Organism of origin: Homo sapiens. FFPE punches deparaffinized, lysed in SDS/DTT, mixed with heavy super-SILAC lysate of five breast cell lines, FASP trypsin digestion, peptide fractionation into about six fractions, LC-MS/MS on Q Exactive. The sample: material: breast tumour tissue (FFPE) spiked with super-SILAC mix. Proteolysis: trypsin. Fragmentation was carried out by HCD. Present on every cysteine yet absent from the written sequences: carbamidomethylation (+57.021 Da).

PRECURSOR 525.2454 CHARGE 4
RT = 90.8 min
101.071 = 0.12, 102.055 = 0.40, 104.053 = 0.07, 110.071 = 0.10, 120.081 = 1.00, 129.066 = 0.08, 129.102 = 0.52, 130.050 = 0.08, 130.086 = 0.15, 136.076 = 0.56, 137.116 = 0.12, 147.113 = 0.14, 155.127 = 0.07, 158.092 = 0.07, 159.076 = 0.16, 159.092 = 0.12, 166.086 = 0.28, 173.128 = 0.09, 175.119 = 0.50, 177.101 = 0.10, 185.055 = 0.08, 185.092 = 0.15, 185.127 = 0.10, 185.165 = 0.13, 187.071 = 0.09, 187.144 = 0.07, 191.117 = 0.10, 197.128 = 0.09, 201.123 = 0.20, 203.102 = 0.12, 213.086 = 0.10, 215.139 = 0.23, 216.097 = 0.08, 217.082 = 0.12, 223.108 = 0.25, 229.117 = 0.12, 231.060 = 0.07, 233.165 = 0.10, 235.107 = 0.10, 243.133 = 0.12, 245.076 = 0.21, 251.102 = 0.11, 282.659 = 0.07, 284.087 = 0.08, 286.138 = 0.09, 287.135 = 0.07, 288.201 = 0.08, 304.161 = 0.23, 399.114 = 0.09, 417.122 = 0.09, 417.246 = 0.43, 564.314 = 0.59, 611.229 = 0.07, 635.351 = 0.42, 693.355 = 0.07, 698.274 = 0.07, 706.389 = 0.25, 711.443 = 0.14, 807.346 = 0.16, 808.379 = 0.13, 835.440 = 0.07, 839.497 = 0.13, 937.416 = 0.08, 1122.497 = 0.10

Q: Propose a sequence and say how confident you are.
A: TTTTNTQVEGDDEAAFLER - firm

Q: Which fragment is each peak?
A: y1 175.119, y2 304.161, y3 417.246, y4 564.314, y4^2+ 282.659, y5 635.351, y6 706.389, y10 1122.497, b2 203.102, y1-17 158.092, y2-17 287.135, b2-18 185.092, b3-18 286.138, internal-EGDD 417.122, imm Q 101.071, imm E 102.055, imm F 120.081

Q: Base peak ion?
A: You are looking at imm F at m/z 120.081, which corresponds to the immonium ion of phenylalanine.

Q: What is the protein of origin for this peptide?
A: Caldesmon (CALD1, Q05682), residues 81 to 99.